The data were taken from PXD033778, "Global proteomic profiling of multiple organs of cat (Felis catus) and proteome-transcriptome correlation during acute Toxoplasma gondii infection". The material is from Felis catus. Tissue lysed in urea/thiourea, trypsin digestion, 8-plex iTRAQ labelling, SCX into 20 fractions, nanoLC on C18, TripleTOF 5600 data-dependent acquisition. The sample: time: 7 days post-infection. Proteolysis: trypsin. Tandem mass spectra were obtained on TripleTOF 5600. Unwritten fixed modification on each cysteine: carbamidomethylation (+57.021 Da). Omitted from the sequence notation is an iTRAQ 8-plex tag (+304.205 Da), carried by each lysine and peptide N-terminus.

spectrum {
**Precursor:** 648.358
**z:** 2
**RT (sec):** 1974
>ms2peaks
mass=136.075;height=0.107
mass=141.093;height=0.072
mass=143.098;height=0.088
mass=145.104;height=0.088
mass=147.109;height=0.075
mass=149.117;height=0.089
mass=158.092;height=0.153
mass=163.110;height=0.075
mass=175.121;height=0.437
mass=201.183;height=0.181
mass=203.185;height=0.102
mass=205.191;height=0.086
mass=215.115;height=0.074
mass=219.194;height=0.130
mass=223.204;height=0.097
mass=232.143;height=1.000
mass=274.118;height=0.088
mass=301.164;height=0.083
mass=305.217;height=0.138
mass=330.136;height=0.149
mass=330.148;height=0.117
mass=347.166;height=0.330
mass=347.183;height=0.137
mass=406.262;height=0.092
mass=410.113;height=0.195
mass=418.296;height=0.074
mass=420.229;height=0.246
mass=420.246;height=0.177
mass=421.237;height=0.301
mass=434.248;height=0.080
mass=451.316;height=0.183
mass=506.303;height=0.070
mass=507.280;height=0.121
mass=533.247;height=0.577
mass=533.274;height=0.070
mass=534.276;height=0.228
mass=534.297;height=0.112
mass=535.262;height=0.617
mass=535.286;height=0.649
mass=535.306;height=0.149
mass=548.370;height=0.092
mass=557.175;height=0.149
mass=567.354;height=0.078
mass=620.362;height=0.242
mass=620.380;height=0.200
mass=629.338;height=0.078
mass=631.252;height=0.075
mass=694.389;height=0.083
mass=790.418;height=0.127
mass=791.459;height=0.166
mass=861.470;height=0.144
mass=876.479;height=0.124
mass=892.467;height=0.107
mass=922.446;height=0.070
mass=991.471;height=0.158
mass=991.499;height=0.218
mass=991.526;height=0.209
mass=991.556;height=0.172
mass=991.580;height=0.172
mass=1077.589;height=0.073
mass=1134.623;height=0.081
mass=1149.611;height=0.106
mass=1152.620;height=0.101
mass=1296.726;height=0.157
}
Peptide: DQEIAFLR
Estimated confidence: very likely, 90%
Modified residues: only the fixed ones
Elemental formula: C51[13C]7H94N15[15N]O17
Theoretical neutral mass: 1294.7188 Da
Explained intensity: 13%
Cleavages seen: 4 of 7
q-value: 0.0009
Source protein: TNF receptor associated factor 7 (TRAF7, A0ABI7WE20)
Protein positions: 309-316
Assignments: [(158.092, "y1-NH3"), (175.121, "y1"), (420.246, "b1"), (506.303, "y4"), (790.418, "b4"), (861.470, "b5"), (876.479, "y7"), (991.499, "b6-NH3")]